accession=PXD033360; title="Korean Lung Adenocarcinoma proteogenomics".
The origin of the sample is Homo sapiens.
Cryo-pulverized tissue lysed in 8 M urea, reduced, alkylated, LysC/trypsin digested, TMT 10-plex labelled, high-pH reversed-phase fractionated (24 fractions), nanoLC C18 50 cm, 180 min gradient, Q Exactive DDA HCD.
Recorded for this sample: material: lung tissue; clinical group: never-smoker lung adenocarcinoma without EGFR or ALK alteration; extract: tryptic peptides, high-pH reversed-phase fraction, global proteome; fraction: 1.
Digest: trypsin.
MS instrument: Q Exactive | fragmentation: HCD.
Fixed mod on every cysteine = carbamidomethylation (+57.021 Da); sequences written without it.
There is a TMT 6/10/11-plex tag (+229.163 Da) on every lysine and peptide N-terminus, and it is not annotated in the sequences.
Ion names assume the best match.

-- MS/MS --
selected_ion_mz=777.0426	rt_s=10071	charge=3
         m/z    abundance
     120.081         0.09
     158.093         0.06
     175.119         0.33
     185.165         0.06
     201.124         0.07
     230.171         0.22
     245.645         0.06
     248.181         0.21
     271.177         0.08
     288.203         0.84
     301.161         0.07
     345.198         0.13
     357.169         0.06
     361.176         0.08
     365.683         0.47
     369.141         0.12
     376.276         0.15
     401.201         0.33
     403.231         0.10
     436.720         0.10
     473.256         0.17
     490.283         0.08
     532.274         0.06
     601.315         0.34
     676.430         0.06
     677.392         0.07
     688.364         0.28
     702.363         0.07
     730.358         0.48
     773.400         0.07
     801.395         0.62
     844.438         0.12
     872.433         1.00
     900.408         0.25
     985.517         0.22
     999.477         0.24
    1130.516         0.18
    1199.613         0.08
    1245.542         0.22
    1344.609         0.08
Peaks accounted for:
* 872.433 = b6
* 288.203 = y2
* 801.395 = b5
* 730.358 = b4
* 601.315 = b3
* 175.119 = y1
* 688.364 = y6
* 900.408 = y8
* 999.477 = y9
* 230.171 = tag ion
* 1245.542 = y11
* 985.517 = b7
* 1130.516 = y10
* 473.256 = b2
* 345.198 = b1
* 844.438 = a6
* 369.141 = internal-VN(-17.03)DG
* 403.231 = y3
* 1199.613 = b9
* 1344.609 = y12
* 271.177 = y2-17
* 702.363 = a4
* 773.400 = a5
* 158.093 = y1-17
* 532.274 = y4
ID: DQQEAALVDMVN(-17.03)DGVEDLR
Confidence: moderate
Other contenders: n/a